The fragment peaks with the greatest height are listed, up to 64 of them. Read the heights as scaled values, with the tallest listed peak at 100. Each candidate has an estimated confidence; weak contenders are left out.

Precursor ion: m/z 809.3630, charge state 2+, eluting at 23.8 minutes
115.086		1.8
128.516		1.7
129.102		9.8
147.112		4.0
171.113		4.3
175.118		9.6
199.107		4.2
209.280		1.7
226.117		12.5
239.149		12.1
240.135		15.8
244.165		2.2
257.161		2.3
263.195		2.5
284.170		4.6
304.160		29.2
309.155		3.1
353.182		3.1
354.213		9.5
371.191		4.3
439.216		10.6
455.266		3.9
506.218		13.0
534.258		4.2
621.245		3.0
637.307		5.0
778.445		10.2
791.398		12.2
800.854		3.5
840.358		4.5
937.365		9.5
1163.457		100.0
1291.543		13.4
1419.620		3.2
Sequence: TPQKPENMADSDER (0.99)
Mods: none
Monoisotopic mass: 1616.7100 Da
Intensity explained: 66%
Cleavages seen: 8 of 13
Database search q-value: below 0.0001
Precursor neutral mass: 1616.711 Da
Stretches of unproven order: T1-P2, P5-E6, N7-A9, S11-D12
Interpreted peaks:
- y10, 1163.457
- y2, 304.160
- y11, 1291.543
- y4, 506.218
- PQ internal, 226.117
- y1, 175.118
- y8, 937.365
- PQK internal, 354.213
- a2, 171.113
- b2, 199.107
- precursor-NH3++, 800.854
- y12, 1419.620
- b3-H2O, 309.155
- y5, 621.245
- QK internal, 257.161

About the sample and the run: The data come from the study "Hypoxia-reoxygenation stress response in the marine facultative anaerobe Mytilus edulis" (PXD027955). Sample origin: Mytilus edulis. The sample: material: digestive gland mitochondria; extract: phosphoprotein enrichment; treatment: hypoxia-reoxygenation (10 min anoxia, 15 min reoxygenation). The digesting enzyme was trypsin. Which instrument? Q Exactive.